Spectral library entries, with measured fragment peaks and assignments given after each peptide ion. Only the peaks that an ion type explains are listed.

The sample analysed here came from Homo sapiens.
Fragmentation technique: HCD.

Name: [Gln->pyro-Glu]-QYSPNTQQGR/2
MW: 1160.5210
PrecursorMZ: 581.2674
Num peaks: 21
136.0752 10 Imm-Y
175.1185 23 y1
184.1076 17 internal PN-CO
212.1024 56 internal PN
232.1397 57 y2
247.1069 36 a2
275.1018 21 b2
295.1397 12 internal PNT-H2O
313.1499 29 internal PNT
343.1715 22 y3-NH3
360.1978 71 y3
362.1338 13 b3
391.6976 67 y7-H2O^2
392.1895 82 y7-NH3^2
400.7026 100 y7^2
441.2111 12 internal PNTQ
470.2465 10 y4-H2O
471.2299 19 y4-NH3
488.2559 69 y4
571.2949 11 y5-H2O
656.2704 9 b6-H2O
How sure: high

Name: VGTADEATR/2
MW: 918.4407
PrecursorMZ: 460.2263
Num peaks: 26
129.1023 11 a2
145.0970 14 internal TA-CO
155.0813 9 internal TA-H2O
157.0969 20 b2
158.0922 6 y1-NH3
159.0765 7 internal GT
173.0916 11 internal TA
175.1188 17 y1
240.1334 8 b3-H2O
258.1435 11 b3
276.1678 7 y2
311.1707 5 b4-H2O
329.1924 10 y3-H2O
347.2026 25 y3
373.1758 14 y7-H2O^2
401.6872 71 y8-H2O^2
451.2216 16 precursor-H2O^2
458.2366 12 y4-H2O
476.2448 54 y4
591.2718 97 y5
644.2925 6 b7
662.3088 71 y6
745.3514 5 y7-H2O
763.3553 37 y7
802.3683 29 y8-H2O
820.3780 100 y8
How sure: high

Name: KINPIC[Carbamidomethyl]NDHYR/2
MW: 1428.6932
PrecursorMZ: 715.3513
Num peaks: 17
101.1073 21 a1
110.0716 19 Imm-H
175.1183 39 y1
214.1906 17 a2
224.1749 22 b2-H2O
325.1861 17 internal INP
338.2164 25 b3-H2O
339.2008 28 b3-NH3
356.2256 16 b3
475.2407 71 y3
537.7428 24 y8^2
594.7613 18 y9^2
595.2648 20 y9^2+i
864.3362 48 y6
977.4279 15 y7
1074.4729 100 y8
1188.5157 57 y9
How sure: high

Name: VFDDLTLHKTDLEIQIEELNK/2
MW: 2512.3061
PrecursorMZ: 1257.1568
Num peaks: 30
110.0714 73 Imm-H
120.0810 42 Imm-F
129.1019 98 y1-H2O
147.1131 32 y1
219.1499 32 a2
261.1551 100 y2
374.2390 63 y3
378.1297 34 internal FDD
477.1981 28 b4
485.2720 35 y4-H2O
503.2809 51 y4
632.3177 58 y5
673.3246 36 b6-H2O
745.4009 49 y6
786.3979 27 b7-H2O
855.4508 36 y14^2
873.4729 41 y7
884.9548 27 b15^2
941.4818 53 b8
1069.5630 39 b9
1070.5586 40 b18^2
1076.5753 31 y18^2
1228.6777 29 y10
1248.1630 29 precursor-H2O^2
1248.6425 47 precursor-NH3^2
1285.6477 40 b11
1444.7467 38 y12
1527.7578 36 b13
1572.8280 32 y13
1709.9082 26 y14
How sure: high